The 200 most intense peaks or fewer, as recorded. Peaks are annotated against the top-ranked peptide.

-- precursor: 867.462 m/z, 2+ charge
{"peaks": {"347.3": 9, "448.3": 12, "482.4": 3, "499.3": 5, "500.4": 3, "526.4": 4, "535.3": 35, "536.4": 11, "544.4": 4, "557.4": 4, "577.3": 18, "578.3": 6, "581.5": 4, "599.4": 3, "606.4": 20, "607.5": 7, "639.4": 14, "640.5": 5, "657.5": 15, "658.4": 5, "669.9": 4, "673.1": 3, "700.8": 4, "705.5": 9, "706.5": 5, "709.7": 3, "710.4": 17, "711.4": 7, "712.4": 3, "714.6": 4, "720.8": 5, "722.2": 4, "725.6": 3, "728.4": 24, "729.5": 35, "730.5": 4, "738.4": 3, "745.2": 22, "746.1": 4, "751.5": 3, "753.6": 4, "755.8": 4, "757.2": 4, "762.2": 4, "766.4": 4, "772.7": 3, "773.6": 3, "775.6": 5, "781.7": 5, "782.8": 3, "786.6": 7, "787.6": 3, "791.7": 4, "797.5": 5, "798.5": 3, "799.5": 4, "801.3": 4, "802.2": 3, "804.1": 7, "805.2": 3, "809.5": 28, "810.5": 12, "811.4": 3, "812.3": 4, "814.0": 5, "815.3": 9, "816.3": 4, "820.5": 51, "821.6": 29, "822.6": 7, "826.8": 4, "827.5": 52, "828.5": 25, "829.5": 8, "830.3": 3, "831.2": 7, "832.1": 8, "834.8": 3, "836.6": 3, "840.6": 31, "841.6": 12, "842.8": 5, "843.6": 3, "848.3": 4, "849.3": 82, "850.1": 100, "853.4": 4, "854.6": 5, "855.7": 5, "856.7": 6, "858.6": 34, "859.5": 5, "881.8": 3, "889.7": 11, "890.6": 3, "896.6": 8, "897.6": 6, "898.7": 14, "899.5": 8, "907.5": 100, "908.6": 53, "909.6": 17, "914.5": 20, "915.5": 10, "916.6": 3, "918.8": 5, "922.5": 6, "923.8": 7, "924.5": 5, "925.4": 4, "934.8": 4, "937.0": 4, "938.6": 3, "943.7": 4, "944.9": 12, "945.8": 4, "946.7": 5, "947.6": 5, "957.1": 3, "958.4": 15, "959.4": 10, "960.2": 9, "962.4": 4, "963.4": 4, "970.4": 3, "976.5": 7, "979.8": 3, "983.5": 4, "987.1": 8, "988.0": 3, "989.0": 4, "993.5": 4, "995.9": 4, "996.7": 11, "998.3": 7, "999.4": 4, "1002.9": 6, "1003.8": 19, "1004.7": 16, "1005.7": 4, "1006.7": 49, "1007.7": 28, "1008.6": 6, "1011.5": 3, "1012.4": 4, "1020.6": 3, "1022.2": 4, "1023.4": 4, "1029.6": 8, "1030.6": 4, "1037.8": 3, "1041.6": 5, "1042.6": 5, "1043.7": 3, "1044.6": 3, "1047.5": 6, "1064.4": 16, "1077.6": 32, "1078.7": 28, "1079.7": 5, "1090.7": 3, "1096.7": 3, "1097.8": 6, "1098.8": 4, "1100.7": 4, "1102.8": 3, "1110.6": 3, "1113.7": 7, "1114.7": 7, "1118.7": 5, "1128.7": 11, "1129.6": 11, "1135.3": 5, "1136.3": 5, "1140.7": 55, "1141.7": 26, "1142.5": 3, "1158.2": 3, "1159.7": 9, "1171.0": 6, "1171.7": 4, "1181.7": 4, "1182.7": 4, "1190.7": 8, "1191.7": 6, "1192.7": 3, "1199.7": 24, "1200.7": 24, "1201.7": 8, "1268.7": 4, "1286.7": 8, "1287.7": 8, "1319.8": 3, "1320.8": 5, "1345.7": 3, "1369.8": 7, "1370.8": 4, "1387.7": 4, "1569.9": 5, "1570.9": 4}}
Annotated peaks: 347.3 = y(3) | 448.3 = y(4) | 535.3 = y(5) | 606.4 = y(6) | 705.5 = y(7) | 820.5 = y(8) | 907.5 = y(9) | 1006.7 = y(10) | 1077.6 = y(11) | 1190.7 = y(12) | 1319.8 = y(13) | 544.4 = b(5) | 657.5 = b(6) | 728.4 = b(7) | 827.5 = b(8) | 914.5 = b(9) | 1029.6 = b(10) | 1128.7 = b(11) | 1199.7 = b(12) | 1286.7 = b(13) | 1387.7 = b(14) | 526.4 = b(5)-H2O | 639.4 = b(6)-H2O | 710.4 = b(7)-H2O | 809.5 = b(8)-H2O | 896.6 = b(9)-H2O | 1011.5 = b(10)-H2O | 1110.6 = b(11)-H2O | 1268.7 = b(13)-H2O | 1369.8 = b(14)-H2O | 1569.9 = b(16)-H2O | 858.6 = prec-H2O²⁺ | 536.4 = y(5) M+1 | 607.5 = y(6) M+1 | 640.5 = b(6)-H2O M+1 | 658.4 = b(6) M+1 | 706.5 = y(7) M+1 | 711.4 = b(7)-H2O M+1 | 810.5 = b(8)-H2O M+1 | 821.6 = y(8) M+1 | 828.5 = b(8) M+1 | 908.6 = y(9) M+1 | 915.5 = b(9) M+1 | 1007.7 = y(10) M+1 | 1030.6 = b(10) M+1 | 1078.7 = y(11) M+1 | 1191.7 = y(12) M+1 | 1287.7 = b(13) M+1 | 1370.8 = b(14)-H2O M+1 | 1570.9 = b(16)-H2O M+1
Putative IDs: {"ATLEELAVSDVASTTVK": "99%"}
Modifications: none | Chemical formula: C74H128N18O29 | Theoretical neutral mass: 1732.9095 Da | Matched intensity: 43% | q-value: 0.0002 | Protein: DEK-C domain-containing protein (CHLRE_12g513150v5, A8JH97) | Protein positions: 328-344 | Precursor neutral mass: 1732.909 Da | Order taken from the database: A1-E4, T15-K17

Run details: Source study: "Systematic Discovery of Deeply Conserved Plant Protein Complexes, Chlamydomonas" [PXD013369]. Source organism: Chlamydomonas reinhardtii. Conditions of this sample: run type: fraction series; strain: UTEX 2337 (cell wall-less); material: whole cells; extract: nuclear extract (CelLytic PN kit); method: size exclusion fractionation (BioSep-SEC-s4000), Orbitrap Fusion; fraction: 27. The digesting enzyme was trypsin. Expect fragment mass errors of up to 0.5 m/z.